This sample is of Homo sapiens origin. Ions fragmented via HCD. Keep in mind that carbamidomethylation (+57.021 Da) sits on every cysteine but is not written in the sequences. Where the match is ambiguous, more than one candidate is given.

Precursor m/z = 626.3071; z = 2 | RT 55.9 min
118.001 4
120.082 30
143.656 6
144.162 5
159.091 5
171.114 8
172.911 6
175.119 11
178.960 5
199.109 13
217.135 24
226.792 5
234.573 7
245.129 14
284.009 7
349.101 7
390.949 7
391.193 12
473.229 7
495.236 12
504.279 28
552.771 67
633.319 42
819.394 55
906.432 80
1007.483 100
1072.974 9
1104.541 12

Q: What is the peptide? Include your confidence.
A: {"FPTSWELSER": "99%"}

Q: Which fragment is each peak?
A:
- 175.12: y1
- 391.19: y3
- 504.28: y4
- 633.32: y5
- 819.39: y6
- 906.43: y7
- 1007.48: y8
- 1104.54: y9
- 552.77: y9(2+)
- 245.13: b2
- 495.24: y8-H2O(2+)
- 217.14: a2
- 171.11: int. PT-CO
- 199.11: int. PT
- 120.08: immonium F
- 159.09: immonium W

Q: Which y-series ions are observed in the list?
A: y1, y3, y4, y5, y6, y7, y8 and y9.

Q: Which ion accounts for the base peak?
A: m/z 1007.483 is assigned as y8, that is, the last 8 residues (TSWELSER), charge 1+.

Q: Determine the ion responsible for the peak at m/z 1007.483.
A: The ion observed at m/z 1007.483 is y8. It represents the last 8 residues (TSWELSER), charge 1+.